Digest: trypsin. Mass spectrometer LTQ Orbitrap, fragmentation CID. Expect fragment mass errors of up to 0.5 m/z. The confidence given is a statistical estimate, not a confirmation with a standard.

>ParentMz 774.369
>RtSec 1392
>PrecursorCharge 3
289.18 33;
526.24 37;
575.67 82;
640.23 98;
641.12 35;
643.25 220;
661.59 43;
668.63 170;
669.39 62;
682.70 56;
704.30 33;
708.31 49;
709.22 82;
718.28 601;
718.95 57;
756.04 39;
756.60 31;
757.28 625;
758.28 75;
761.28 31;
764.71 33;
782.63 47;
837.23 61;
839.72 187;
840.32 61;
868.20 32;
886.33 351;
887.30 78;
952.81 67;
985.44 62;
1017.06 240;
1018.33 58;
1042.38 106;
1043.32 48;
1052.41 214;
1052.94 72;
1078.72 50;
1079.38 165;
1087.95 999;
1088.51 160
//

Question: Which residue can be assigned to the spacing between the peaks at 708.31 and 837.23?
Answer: The spacing of 128.92 matches glutamate (E), whose residue mass is 129.04.

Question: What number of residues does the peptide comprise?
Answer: Length: 22 residues.

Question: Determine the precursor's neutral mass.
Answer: Taking the proton mass 1.00728 off the m/z and then multiplying by 3 gives 2320.085 Da.

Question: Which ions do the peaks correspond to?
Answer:
mz,ion
289.18,y3+
643.25,y6+
757.28,y7+
886.33,y8+
985.44,y9+
1042.38,y10+
708.31,b7+
837.23,b8+
1079.38,b10+
575.67,b11++
640.23,b12++
668.63,b13++
718.28,b14++
839.72,b16++
952.81,b18++
1017.06,b19++
1052.41,b20++
1087.95,b21++
709.22,b14-H2O++
758.28,y7+ isotope
887.30,y8+ isotope
1043.32,y10+ isotope

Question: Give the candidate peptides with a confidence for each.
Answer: HVEAEAAELEAEGVENPEQAAK
Conf.: high

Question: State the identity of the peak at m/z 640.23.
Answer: Ion b12++ is the peak at m/z 640.23: the first 12 residues (HVEAEAAELEAE), charge 2+.

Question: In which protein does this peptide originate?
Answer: ATP-dependent cobaltochelatase subunit CobN (cobN, A0A510N8M5, Halobacterium salinarum), residues 1019 to 1040.

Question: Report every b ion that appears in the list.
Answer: b7, b8, b10, b11, b12, b13, b14, b16, b18, b19, b20 and b21.

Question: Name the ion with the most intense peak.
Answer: The signal at m/z 1087.95 is annotated b21++: the first 21 residues (HVEAEAAELEAEGVENPEQAA), charge 2+.